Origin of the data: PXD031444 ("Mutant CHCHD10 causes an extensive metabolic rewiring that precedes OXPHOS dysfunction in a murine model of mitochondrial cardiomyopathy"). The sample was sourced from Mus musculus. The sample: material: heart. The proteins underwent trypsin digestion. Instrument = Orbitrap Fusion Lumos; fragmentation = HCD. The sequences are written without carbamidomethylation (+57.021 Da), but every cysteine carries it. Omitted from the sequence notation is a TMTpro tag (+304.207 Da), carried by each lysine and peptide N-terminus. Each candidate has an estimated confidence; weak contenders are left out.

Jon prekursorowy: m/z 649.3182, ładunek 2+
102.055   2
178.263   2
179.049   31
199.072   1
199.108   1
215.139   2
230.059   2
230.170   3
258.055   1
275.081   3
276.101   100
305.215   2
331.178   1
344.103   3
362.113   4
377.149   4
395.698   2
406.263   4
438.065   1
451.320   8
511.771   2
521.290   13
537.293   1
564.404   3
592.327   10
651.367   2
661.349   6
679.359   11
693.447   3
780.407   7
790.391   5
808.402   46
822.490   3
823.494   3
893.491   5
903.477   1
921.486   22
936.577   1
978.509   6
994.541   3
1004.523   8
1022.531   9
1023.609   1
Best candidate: TDASELTPC [very high]
Explained intensity: 85%
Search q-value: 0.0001
Order not shown by the fragments: none
Annotated peaks: 102.055 = imm E; 179.049 = y1; 199.108 = internal TP; 215.139 = internal LT; 276.101 = y2; 305.215 = cleaved tag; 377.149 = y3; 406.263 = b1; 521.290 = b2; 592.327 = b3; 651.367 = a4; 661.349 = b4-H2O; 679.359 = b4; 780.407 = a5; 790.391 = b5-H2O; 808.402 = b5; 893.491 = a6; 903.477 = b6-H2O; 921.486 = b6; 994.541 = a7; 1004.523 = b7-H2O; 1022.531 = b7